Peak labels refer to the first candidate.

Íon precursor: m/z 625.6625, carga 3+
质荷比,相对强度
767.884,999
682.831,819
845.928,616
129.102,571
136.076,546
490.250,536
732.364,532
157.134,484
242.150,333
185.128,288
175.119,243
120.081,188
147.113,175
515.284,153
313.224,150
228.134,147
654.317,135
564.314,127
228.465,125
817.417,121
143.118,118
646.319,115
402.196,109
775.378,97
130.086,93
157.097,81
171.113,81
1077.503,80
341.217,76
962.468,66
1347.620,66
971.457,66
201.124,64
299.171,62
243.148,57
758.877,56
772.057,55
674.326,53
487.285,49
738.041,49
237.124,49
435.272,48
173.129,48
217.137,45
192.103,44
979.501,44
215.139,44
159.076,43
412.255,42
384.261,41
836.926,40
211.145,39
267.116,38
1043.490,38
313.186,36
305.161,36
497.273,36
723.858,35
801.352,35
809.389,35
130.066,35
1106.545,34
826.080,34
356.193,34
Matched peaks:
120.08	F immonium
129.10	internal-GV-CO
143.12	internal-LG-CO
157.10	internal-GV
157.13	a2
171.11	internal-LG
175.12	y1
185.13	b2
228.13	internal-GVA
242.15	b3
305.16	y2-NH3
313.22	a4
341.22	b4
384.26	a5
412.26	b5
435.27	y3
490.25	y8++
564.31	y4
654.32	y12++
682.83	y13++
723.86	y14-NH3++
732.36	y14++
758.88	y15-H2O++
767.88	y15++
817.42	y16++
836.93	y17-H2O++
845.93	y17++
962.47	y8-NH3
979.50	y8
1077.50	y9-NH3
1347.62	y13-NH3
Top candidate: ALGVAVGGGVDGSRDELFR, very high, 99%
Modifications: none; Molecular formula: C80H131N25O27; Monoisotopic mass: 1873.9646 Da; Precursor mass error: +0.6 ppm; Matched intensity: 74%; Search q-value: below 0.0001

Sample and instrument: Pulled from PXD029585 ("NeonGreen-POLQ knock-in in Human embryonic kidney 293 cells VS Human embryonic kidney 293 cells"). Organism(s): Homo sapiens. Sample conditions: strain: HEK-293T; material: nuclear extract; extract: mNeonGreen-Trap immunoprecipitation. The protease here was trypsin. Note that the data were acquired on Orbitrap Exploris 480 with HCD fragmentation.